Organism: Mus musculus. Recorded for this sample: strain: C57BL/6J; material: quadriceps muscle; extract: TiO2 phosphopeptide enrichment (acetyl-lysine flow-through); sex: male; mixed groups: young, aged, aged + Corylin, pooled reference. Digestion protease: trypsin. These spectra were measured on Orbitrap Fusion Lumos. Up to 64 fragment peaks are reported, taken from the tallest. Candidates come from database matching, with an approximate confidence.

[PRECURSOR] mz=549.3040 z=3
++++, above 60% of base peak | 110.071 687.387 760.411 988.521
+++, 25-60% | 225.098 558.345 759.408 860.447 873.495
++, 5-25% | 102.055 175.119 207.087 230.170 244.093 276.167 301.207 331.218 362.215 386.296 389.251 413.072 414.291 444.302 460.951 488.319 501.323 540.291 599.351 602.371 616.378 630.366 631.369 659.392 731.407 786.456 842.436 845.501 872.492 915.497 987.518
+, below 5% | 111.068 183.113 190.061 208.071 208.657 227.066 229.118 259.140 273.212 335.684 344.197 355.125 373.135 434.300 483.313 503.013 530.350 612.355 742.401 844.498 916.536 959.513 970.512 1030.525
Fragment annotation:
175.12 → y(1) +R
276.17 → y(2) +T
389.25 → y(3) +L
488.32 → y(4) +V
616.38 → y(5) +Q
731.41 → y(6) +N[Deamidated]
860.45 → y(7) +E
959.51 → y(8) +V
331.22 → b(1) +[TMT6plex]-T
444.30 → b(2) +I
558.35 → b(3) +N
687.39 → b(4) +E
786.46 → b(5) +V
915.50 → b(6) +E
1030.53 → b(7) +N[Deamidated]
259.14 → y(2)-NH3
599.35 → y(5)-NH3
842.44 → y(7)-H2O
530.35 → a(3)
659.39 → a(4)
355.13 → internal EN[Deamidated]Q-H2O
373.14 → internal EN[Deamidated]Q
102.06 → immonium E
230.17 → intact tag
Top hit: [TMT6plex]-TINEVEN[Deamidated]QVLTR, 99%
Monoisotopic mass: 1644.8886 Da; Error: +1.0 ppm; Intensity explained: 33%; Source protein: Alpha-actinin-3 (Actn3, O88990); Location: 740-751; Observed mass: 1644.890 Da